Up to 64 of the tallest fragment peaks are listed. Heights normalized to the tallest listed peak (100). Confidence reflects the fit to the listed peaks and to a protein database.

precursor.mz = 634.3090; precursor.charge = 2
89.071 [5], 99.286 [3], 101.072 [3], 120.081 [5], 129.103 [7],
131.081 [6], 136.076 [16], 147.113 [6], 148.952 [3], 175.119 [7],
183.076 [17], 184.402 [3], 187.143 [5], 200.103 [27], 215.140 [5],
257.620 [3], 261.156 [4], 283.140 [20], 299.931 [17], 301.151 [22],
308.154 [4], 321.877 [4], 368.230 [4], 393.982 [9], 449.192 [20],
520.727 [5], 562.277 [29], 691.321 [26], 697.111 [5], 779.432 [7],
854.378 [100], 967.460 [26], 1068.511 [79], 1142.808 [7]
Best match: AQTIYELGC(cam)GR (0.99)
Precursor mass error: +0.6 ppm; Cleavages seen: 7 of 10
Fragment ions:
mz,ion
101.07,Imm-Q
136.08,Imm-Y
175.12,y1
183.08,b2-NH3
187.14,TI-CO internal
200.10,b2
215.14,TI internal
283.14,b3-H2O
301.15,b3
449.19,y4
562.28,y5
691.32,y6
854.38,y7
967.46,y8
1068.51,y9

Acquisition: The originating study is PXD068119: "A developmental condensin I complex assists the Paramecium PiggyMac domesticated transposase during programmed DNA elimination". The biological material was derived from Paramecium tetraurelia. Cleaved with trypsin. MS/MS acquired on timsTOF Pro 2.